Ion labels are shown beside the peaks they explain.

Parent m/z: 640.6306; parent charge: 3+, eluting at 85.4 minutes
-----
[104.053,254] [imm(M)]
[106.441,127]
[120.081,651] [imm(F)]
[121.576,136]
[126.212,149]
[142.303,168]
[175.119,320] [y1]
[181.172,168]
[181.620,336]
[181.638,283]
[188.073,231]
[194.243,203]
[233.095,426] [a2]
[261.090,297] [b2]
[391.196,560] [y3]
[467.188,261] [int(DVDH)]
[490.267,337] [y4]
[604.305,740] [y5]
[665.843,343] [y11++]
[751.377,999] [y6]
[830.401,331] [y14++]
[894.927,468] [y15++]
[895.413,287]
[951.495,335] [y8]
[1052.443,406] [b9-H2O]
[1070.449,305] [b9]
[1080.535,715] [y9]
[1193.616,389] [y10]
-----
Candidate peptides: {"MEDVDHIETVFNVSER": 0.99}
Elemental formula: C81H126N22O30S
Theoretical neutral mass: 1918.8731 Da
Backbone bonds with an ion: 12 of 15
Order taken from the database: D3-D5, S14-E15

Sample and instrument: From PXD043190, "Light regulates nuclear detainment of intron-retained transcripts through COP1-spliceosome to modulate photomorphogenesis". Sampled organism(s): Arabidopsis thaliana. Experimental condition: genotype: DCS3 overexpression (HA tag); treatment: immunoprecipitation bait DCS3 (HA tag). The digest was prepared with trypsin. The fragmentation method was HCD, and the measurements were made on Orbitrap Fusion.